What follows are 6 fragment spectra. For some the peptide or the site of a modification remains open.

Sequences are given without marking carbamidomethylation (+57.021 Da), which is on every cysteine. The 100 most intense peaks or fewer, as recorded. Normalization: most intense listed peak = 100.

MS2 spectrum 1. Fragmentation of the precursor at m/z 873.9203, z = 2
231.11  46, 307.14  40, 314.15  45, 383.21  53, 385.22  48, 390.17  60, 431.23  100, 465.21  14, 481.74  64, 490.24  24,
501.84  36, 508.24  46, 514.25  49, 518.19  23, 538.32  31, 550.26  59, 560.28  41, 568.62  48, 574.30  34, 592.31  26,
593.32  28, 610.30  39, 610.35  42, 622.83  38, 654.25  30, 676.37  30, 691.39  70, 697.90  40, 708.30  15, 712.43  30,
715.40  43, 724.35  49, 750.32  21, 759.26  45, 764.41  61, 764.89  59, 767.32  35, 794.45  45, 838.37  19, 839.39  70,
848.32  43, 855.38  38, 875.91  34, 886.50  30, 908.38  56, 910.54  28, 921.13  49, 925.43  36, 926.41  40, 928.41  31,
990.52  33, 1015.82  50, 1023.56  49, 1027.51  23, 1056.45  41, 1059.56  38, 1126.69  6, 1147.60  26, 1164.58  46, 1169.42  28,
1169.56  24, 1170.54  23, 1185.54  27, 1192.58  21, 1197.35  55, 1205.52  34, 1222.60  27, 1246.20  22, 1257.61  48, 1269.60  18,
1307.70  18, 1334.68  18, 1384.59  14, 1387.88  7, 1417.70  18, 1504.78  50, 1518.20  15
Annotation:
y2 307.14
y5 654.25
y7 838.37
y9 1056.45
y10 1169.56
b4 431.23
b6 691.39
b11 1222.60
y6-NH3 750.32
y8-NH3 908.38
b5-H2O 560.28
Best candidate: MVVTFLMSALESMCK [confident, 99%]

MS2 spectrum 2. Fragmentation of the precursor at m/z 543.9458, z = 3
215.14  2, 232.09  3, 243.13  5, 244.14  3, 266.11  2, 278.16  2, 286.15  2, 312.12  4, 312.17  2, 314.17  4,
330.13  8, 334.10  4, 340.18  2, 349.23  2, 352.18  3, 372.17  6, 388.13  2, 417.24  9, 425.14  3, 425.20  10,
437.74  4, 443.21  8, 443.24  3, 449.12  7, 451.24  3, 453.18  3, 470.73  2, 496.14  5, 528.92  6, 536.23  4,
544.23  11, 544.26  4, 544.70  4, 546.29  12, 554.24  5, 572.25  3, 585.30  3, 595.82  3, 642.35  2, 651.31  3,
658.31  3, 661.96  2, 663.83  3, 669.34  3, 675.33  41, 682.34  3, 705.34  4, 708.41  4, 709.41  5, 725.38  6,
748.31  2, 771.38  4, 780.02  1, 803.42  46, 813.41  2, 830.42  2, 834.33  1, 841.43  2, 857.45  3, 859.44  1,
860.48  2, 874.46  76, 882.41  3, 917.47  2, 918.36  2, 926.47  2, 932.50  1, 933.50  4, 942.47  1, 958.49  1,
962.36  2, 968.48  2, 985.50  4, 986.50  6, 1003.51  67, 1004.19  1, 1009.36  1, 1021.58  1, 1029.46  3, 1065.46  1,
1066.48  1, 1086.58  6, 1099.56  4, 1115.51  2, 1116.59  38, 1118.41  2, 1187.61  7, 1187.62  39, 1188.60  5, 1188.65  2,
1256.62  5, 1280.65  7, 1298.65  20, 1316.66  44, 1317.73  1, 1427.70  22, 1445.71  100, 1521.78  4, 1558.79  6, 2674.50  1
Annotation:
y3 417.24
y4 546.29
y5 675.33
y6 803.42
y7 874.46
y7^2 437.74
y8 1003.51
y9 1116.59
y10 1187.62
y11 1316.66
y12 1445.71
y13 1558.79
b3 314.17
b4 443.21
b12^2 663.83
y2-H2O 286.15
y5-NH3 658.31
y8-H2O 985.50
y9-NH3 1099.56
y10-H2O^2 585.30
y11-H2O 1298.65
y12-H2O 1427.70
y13-NH3^2 771.38
b4-H2O 425.20
LE-CO internal 215.14
LE internal 243.13
EEA-H2O internal 312.12
EEA internal 330.13
Best candidate: ALEEALEAKEELER [confident, 99%]

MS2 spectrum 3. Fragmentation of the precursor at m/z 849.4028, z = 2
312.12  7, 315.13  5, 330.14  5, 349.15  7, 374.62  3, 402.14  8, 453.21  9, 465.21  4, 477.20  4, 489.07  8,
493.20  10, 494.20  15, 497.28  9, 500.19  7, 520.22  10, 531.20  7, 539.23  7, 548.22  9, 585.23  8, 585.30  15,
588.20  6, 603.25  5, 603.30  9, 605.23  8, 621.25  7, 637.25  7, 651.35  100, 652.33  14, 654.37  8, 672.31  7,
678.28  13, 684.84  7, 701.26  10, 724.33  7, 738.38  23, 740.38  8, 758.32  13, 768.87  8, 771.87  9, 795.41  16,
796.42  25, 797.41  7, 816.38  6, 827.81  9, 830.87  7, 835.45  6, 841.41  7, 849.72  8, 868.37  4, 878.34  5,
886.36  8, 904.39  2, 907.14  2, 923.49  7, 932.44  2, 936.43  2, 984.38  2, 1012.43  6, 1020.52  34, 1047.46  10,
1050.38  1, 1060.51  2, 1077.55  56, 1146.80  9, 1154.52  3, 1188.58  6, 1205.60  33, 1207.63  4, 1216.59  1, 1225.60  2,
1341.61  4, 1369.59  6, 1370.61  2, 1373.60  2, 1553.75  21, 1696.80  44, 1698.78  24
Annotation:
y5 497.28
y7 651.35
y8 738.38
y9 795.41
y11 1020.52
y12 1077.55
y13 1205.60
y13^2 603.30
y14^2 684.84
y16 1553.75
b4 330.14
b5 493.20
b6 621.25
b7 678.28
b11 1047.46
b15 1369.59
y12-NH3 1060.51
y13-NH3 1188.58
y16-NH3^2 768.87
b4-H2O 312.12
b6-H2O 603.25
b8-NH3 758.32
b9-NH3 886.36
a5 465.21
a15 1341.61
Best candidate: GSQGYQGPQGSPGPAGPR [confident, 99%]

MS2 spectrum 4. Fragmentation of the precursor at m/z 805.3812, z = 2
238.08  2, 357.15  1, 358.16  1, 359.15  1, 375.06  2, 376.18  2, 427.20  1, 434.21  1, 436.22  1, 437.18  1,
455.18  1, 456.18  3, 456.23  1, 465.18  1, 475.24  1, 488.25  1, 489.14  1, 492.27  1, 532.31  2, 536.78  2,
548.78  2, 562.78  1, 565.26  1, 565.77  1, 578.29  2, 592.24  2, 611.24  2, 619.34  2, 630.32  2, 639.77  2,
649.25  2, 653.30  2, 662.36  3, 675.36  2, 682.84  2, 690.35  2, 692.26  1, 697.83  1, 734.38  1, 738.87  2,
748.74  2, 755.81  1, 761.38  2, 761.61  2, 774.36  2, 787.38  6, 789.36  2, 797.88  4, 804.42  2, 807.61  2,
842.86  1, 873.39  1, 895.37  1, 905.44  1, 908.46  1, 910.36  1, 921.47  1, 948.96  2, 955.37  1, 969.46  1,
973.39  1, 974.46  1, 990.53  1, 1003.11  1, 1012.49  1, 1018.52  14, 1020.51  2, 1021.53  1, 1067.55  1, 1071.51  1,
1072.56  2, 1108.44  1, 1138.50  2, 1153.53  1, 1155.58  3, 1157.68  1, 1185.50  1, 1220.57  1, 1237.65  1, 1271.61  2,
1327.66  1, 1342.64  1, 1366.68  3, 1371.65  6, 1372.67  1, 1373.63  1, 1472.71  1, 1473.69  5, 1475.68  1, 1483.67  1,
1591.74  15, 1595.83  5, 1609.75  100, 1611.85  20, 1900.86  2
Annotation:
y5 662.36
y7 921.47
y8 1018.52
y9 1155.58
y9^2 578.29
y11 1371.65
y12 1472.71
b5 592.24
b9 1108.44
b4-H2O 437.18
parent 1609.75
Best candidate: HTTDHPMQCILTR [probable, 90%]

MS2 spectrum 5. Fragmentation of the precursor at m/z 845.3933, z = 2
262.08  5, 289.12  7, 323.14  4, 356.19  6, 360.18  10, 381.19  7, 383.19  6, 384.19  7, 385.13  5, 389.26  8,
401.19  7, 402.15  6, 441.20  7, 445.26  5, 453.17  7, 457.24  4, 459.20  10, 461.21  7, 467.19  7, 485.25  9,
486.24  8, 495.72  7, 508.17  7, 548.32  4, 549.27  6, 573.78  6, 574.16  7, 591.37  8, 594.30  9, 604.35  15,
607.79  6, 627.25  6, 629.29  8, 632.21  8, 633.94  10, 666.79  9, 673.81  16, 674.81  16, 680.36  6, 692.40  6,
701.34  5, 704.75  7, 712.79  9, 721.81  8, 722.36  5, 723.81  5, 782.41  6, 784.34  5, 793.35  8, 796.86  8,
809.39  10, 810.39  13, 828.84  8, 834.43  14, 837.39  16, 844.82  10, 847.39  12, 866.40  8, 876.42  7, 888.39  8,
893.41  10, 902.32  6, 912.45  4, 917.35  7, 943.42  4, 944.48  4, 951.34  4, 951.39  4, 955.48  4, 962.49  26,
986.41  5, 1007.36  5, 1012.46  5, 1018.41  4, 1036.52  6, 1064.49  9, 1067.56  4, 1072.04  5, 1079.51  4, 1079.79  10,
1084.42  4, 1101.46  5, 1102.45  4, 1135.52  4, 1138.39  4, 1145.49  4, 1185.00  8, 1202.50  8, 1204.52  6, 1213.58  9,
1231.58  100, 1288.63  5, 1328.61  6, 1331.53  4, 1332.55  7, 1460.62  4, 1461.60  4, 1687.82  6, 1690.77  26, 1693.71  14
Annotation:
y3 389.26
y5 604.35
y7 834.43
y8 962.49
y11 1231.58
y12^2 673.81
b4 459.20
y8-H2O 944.48
y11-H2O 1213.58
y11-NH3^2 607.79
y12-H2O 1328.61
b4-H2O 441.20
DPGD internal 385.13
Best candidate: ETLDPGDQETNTTIR [confident, 99%]

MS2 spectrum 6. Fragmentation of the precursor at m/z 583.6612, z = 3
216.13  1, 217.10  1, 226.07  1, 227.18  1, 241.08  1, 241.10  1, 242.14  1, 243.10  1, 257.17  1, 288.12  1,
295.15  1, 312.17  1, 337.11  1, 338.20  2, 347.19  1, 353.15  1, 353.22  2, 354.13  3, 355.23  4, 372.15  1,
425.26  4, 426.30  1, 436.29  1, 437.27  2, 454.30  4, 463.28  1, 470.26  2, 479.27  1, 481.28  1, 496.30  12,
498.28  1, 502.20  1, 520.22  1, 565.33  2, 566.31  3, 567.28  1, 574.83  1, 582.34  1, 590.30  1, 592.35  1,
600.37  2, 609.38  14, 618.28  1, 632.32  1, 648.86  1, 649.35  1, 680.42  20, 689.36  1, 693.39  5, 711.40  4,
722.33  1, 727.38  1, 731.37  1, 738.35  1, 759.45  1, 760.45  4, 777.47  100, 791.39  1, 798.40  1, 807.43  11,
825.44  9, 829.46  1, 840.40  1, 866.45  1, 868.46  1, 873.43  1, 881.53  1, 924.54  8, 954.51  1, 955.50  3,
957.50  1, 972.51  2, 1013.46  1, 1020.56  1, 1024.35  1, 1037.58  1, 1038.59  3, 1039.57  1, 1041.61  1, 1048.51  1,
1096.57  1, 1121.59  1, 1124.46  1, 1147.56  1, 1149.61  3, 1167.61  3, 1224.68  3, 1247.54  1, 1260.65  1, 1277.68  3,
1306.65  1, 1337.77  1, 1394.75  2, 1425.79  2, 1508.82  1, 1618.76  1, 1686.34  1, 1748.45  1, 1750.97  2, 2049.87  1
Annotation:
y5 680.42
y6 777.47
y7 924.54
b8 825.44
b9 972.51
y6-H2O 759.45
y6-NH3 760.45
b8-H2O 807.43
b9-H2O 954.51
IL internal 227.18
Best candidate: TILTTSHAFPYIKTR [possible, 60%]

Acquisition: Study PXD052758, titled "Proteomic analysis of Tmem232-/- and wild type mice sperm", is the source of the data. Sample species: Mus musculus. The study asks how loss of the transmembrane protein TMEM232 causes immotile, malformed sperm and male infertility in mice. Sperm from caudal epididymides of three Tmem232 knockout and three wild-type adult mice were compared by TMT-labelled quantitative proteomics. The protein sample was treated with trypsin for digestion. Data acquired on timsTOF Pro. Fragments with a clear isotope pattern were recalculated as singly charged ions.